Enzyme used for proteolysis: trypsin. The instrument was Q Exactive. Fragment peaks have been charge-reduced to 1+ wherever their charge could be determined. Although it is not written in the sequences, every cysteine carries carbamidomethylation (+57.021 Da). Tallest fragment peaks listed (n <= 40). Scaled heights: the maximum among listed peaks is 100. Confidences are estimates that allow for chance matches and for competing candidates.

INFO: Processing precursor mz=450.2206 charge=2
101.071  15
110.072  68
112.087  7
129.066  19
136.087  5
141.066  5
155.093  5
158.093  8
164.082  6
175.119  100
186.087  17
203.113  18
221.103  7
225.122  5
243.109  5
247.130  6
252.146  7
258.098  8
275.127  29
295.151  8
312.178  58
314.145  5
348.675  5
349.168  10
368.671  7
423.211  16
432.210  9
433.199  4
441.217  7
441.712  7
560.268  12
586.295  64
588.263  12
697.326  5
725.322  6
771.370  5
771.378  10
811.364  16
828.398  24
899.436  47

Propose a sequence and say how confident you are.
AGGQHHHR [0.99]

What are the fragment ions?
y1: 175.119
y2: 312.178
y4: 586.295
y6: 771.378
y7: 828.398
b2: 129.066
b3: 186.087
b4: 314.145
b6: 588.263
b7: 725.322
y2-NH3: 295.151
y3-NH3: 432.210
y5-NH3: 697.326
y5-NH3^2: 349.168
y7-NH3: 811.364
a2: 101.071
a3: 158.093
a6: 560.268
p-H2O^2: 441.217
p: 899.436
int GGQ: 243.109
int HH-CO: 247.130
int HH: 275.127
immonium H: 110.072
immonium R-NH3: 112.087

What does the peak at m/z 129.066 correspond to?
Peak m/z 129.066 -> b2: the first 2 residues (AG), charge 1+.

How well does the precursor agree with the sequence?
The expected m/z is 450.2208, making the error -0.4 ppm.

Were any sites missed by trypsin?
None.